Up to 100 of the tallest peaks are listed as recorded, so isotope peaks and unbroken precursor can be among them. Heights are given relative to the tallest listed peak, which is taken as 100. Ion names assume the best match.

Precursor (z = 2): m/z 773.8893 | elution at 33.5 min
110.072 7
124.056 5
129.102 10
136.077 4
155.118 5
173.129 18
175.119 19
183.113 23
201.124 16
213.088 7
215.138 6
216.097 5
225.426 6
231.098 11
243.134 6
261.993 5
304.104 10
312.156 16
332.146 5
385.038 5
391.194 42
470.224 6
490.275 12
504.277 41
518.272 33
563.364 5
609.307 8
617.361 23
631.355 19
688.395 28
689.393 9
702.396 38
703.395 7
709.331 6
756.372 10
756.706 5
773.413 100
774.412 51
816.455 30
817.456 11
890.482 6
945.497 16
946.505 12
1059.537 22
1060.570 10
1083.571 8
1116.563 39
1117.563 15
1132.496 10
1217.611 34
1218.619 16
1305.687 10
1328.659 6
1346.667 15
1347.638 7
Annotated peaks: 175.119 [y1]; 391.194 [y3]; 504.277 [y4]; 617.361 [y5]; 688.395 [y6]; 816.455 [y7]; 945.497 [y8]; 1059.537 [y9]; 1116.563 [y10]; 1217.611 [y11]; 609.307 [y11^2]; 201.124 [b2]; 183.113 [b2-H2O]; 312.156 [b3-H2O]; 470.224 [b5-H2O]; 173.129 [a2]; 213.088 [internal TE-H2O]; 215.138 [internal IT]; 231.098 [internal TE]; 332.146 [internal TET]; 689.393 [y6 13C]; 817.456 [y7 13C]; 946.505 [y8 13C]; 1117.563 [y10 13C]; 1218.619 [y11 13C]
Candidate: VTETGNEQAIITDR - near certain, 99%
Modifications: none
Precursor mass error: +0.4 ppm
Backbone bonds with an ion: 11 of 13
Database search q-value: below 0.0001
Order taken from the database: V1-T2, T12-D13

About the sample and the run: Sample origin: Maribacter sp. MAR_2009_72. Digested with trypsin. The instrument was Q Exactive HF, and the fragmentation method was HCD.